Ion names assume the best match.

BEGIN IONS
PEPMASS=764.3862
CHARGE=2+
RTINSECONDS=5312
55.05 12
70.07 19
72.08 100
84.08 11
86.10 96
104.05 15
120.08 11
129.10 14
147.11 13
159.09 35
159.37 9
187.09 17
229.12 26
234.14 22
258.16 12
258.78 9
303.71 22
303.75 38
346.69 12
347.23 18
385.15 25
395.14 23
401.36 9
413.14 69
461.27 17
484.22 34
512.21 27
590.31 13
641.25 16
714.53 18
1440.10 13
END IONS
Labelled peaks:
147.11: y1 +K
234.14: y2 +S
347.23: y3 +L
461.27: y4 +N
590.31: y5 +E
413.14: b3 +[Gln->pyro-Glu]-QDW
512.21: b4 +V
641.25: b5 +E
129.10: y1-H2O
395.14: b3-H2O
385.15: a3
484.22: a4
229.12: int(VE)
72.08: imm. V
84.08: imm. K-NH3
86.10: imm. L/I
159.09: imm. W
Candidate: [Gln->pyro-Glu]-QDWVELAIENLSK, probability 99%
Formula: C69H106N16O23; Monoisotopic mass: 1526.7617 Da; Precursor error: -2.5 ppm; Intensity explained: 72%; Backbone bonds with an ion: 8 of 12; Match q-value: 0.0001; Order not shown by the fragments: Q1-W3, L6-I8

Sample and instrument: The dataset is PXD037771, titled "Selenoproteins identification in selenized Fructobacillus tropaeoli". Sample from Fructobacillus tropaeoli. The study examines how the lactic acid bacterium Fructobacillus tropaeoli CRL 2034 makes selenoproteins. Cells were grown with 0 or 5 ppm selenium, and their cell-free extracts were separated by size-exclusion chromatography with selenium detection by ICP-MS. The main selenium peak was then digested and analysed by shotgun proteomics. The sample: strain: CRL 2034; material: cell-free extract; medium: MRSf; time: 24 h growth; extract: size-exclusion chromatography selenium peak fraction, trypsin digest. Protein cleavage by trypsin. For these measurements the instrument was Q Exactive HF and fragmentation was done by HCD.